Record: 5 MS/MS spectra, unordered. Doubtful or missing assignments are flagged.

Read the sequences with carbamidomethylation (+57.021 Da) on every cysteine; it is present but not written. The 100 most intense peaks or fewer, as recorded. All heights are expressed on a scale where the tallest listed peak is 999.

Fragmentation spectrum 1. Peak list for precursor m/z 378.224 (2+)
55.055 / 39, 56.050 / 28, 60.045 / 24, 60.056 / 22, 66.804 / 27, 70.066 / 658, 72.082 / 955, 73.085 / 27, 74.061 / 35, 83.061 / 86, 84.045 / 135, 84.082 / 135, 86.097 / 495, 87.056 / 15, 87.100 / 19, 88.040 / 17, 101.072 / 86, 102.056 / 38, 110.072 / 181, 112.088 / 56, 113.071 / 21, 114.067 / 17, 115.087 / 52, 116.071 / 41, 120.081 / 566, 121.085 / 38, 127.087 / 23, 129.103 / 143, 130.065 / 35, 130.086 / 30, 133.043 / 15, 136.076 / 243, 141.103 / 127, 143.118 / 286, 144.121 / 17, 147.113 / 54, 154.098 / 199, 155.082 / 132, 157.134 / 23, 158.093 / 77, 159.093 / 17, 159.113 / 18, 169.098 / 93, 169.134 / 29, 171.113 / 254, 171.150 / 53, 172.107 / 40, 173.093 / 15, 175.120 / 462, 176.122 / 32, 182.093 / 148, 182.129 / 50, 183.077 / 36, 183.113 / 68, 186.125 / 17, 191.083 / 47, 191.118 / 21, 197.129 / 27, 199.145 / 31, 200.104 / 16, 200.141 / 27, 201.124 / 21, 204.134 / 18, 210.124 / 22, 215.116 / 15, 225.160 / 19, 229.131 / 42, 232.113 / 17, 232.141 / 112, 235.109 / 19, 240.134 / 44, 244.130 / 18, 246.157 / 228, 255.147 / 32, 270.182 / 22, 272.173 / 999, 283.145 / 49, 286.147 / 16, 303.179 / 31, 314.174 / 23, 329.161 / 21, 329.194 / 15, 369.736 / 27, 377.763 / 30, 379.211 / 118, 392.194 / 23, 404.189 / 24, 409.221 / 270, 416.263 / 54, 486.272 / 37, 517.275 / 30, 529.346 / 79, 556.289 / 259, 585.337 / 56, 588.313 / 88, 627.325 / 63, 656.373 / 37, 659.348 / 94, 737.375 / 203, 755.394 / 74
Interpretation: VAVVDPR
ID confidence: speculative, 30%
Annotation: P immonium (70.066); V immonium (72.082); V immonium 13C (73.085); D immonium (88.040); R-NH3 immonium (112.088); a2 (143.118); a2 13C (144.121); y1-NH3 (158.093); b2 (171.113); y1 (175.120); y1 13C (176.122); y2-NH3 (255.147); b3 (270.182); y2 (272.173); int. VVD (314.174); y4 (486.272); y5 (585.337); y6 (656.373)

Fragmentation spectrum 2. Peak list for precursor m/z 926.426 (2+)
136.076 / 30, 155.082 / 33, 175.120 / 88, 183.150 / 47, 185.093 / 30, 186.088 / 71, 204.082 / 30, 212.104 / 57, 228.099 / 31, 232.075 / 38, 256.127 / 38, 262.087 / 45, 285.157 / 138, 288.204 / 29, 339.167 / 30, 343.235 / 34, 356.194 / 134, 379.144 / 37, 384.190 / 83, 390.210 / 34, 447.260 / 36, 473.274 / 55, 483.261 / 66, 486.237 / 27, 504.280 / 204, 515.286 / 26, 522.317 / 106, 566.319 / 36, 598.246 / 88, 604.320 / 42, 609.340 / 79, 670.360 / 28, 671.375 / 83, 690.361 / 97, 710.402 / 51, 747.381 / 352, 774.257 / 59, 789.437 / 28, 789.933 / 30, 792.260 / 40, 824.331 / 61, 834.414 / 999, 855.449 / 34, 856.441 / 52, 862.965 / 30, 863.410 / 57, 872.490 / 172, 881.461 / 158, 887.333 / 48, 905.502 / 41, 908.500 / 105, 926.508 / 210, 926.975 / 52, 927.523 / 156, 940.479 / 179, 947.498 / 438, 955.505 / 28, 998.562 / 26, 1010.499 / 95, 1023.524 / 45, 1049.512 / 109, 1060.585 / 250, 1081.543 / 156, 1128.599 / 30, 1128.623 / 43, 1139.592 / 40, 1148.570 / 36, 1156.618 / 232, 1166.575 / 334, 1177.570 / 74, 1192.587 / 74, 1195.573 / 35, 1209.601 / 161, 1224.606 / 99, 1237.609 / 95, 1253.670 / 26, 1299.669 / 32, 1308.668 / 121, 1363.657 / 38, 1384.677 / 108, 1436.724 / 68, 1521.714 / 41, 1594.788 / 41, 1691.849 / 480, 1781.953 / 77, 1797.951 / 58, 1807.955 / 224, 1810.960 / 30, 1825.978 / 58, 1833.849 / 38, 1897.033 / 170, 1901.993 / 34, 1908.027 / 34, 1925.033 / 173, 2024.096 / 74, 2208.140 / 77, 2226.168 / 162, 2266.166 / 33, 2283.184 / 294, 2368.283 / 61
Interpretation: unidentified

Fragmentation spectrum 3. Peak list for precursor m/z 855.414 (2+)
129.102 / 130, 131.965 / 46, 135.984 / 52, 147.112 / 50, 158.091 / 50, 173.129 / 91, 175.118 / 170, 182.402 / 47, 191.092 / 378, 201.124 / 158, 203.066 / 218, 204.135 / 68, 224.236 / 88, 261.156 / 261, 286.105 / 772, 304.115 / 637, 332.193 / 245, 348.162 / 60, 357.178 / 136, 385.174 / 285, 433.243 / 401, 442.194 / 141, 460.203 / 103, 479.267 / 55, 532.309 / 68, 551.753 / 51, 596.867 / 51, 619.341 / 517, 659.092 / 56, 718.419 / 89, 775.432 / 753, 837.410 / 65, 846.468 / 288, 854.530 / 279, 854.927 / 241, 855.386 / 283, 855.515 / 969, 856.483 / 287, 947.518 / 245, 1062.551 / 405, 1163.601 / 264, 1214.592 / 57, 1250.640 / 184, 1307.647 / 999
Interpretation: unidentified

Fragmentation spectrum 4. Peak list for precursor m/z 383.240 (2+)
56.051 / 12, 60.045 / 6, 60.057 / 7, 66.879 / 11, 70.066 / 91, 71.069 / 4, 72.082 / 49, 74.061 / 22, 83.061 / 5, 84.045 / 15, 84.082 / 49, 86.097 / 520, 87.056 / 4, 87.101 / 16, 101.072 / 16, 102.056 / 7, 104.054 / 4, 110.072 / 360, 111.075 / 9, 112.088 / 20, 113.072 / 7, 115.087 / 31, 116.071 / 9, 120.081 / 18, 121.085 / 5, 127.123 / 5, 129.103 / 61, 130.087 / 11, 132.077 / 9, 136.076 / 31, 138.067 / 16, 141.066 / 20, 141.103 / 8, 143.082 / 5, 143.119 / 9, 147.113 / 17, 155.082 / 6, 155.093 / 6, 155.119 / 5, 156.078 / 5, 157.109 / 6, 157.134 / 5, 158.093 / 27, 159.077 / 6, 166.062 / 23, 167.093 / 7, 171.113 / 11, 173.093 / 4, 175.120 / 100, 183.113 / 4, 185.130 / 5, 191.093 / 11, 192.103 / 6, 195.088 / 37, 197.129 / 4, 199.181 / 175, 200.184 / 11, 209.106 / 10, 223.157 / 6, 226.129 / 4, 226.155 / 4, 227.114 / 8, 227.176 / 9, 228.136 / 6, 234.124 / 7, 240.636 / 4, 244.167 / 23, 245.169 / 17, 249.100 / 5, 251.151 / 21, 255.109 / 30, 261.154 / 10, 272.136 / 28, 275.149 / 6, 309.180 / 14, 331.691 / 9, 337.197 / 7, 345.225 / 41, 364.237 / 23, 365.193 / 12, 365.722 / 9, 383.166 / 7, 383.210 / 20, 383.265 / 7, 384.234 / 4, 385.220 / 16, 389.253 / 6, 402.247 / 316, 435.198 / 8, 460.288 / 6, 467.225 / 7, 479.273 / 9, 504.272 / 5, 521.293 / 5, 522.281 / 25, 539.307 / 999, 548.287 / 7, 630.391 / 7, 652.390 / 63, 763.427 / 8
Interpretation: LIHGGLR
ID confidence: tentative, 45%
Runners-up: LLHGGLR (tentative, 40%)
I/L variants: identical fragment masses.
Annotation, assuming the first: L/I immonium (86.097); L/I immonium 13C (87.101); H immonium (110.072); H immonium 13C (111.075); R-NH3 immonium (112.088); int. GL-CO (143.119); y1-H2O (157.109); y1-NH3 (158.093); int. HG-CO (167.093); int. GL (171.113); y1 (175.120); int. HG (195.088); a2 (199.181); a2 13C (200.184); int. IH-CO (223.157); b2 (227.176); int. GGL (228.136); int. IH (251.151); y3 (345.225); b3 (364.237); int. IHGG (365.193); y4-H2O (384.234); y4-NH3 (385.220); y4 (402.247); y5-NH3 (522.281); y5 (539.307); y6 (652.390)

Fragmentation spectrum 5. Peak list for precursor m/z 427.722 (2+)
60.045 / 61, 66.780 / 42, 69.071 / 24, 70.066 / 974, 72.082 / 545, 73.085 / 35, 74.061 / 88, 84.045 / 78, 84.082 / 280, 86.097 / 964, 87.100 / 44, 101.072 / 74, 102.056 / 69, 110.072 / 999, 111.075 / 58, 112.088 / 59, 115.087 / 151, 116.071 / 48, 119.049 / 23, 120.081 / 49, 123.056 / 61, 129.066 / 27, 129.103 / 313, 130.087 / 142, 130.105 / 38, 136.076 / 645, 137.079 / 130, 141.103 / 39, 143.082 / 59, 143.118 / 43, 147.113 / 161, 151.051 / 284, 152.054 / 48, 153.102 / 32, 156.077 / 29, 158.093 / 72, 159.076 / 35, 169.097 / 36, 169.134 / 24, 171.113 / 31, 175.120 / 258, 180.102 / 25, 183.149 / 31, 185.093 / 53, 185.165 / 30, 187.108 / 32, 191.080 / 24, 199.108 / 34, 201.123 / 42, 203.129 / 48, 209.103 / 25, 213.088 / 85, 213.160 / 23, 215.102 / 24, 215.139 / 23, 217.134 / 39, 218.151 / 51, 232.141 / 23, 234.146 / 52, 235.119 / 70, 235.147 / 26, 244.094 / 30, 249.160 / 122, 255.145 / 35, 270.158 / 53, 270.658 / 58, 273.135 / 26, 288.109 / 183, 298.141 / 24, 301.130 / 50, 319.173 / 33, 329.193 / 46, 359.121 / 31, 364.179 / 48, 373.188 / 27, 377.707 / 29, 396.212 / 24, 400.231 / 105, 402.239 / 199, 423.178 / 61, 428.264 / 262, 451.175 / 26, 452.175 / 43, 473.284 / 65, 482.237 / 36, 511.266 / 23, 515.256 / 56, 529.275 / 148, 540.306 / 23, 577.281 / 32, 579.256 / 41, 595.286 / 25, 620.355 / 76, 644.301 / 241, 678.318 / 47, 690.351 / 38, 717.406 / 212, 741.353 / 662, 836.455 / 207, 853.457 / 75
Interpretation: IPDEAGPR
ID confidence: good, 95%
Intensity explained: 33% | Backbone bonds with an ion: 6 of 7 | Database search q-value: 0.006
Annotation: P immonium (70.066); E-H2O immonium (84.045); L/I immonium (86.097); L/I immonium 13C (87.100); E immonium (102.056); R-NH3 immonium (112.088); y1-NH3 (158.093); y1 (175.120); a2 (183.149); y2-NH3 (255.145); y3 (329.193); y4 (400.231); y5-H2O (511.266); y5 (529.275); y6 (644.301); y7 (741.353)

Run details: The sample was obtained from Streptomyces rimosus subsp. rimosus. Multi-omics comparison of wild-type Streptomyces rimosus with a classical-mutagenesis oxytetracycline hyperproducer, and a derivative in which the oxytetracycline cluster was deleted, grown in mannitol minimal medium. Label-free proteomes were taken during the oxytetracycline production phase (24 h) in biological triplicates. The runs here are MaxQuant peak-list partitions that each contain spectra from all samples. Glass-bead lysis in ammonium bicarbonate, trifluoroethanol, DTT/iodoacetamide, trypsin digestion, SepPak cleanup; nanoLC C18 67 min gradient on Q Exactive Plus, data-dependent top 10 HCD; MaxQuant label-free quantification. Proteins were digested with trypsin. Peaks come from MaxQuant's processed lists, in which most multiply charged fragments are given as 1+.